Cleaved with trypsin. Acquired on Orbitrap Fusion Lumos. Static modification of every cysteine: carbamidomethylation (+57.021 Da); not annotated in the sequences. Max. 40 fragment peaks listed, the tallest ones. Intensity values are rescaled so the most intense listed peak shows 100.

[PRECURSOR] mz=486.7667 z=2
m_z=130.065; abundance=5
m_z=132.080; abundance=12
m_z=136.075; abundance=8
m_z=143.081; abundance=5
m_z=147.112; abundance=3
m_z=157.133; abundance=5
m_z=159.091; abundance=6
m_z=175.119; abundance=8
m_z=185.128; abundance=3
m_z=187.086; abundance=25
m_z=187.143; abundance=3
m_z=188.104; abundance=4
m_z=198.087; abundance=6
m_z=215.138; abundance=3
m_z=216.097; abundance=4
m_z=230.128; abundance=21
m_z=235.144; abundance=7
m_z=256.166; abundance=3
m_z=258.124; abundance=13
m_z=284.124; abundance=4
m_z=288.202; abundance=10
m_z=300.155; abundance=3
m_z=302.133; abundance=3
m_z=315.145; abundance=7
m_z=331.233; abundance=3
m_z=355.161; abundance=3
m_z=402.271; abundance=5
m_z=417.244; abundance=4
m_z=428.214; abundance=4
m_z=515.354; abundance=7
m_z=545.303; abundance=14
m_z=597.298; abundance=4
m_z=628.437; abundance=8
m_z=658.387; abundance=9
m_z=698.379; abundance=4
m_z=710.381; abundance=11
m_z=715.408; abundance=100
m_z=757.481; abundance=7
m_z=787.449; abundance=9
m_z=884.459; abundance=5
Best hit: AWGLQEIR
Match confidence: very strong, 99%
Other contenders: -
Elemental formula: C44H69N13O12; Explained intensity: 56%; Bonds covered: 6 of 7; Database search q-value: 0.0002; Observed mass: 971.519 Da; Order not fixed by the main ion series: A1-W2
Labelled peaks: y6 715.408 | a2 230.128 | y4 545.303 | b2 258.124 | y2 288.202 | y5 658.387 | y1 175.119 | b3 315.145 | immonium W 159.091 | y7-NH3 884.459 | y3 417.244 | int. GLQE 428.214 | y6-NH3 698.379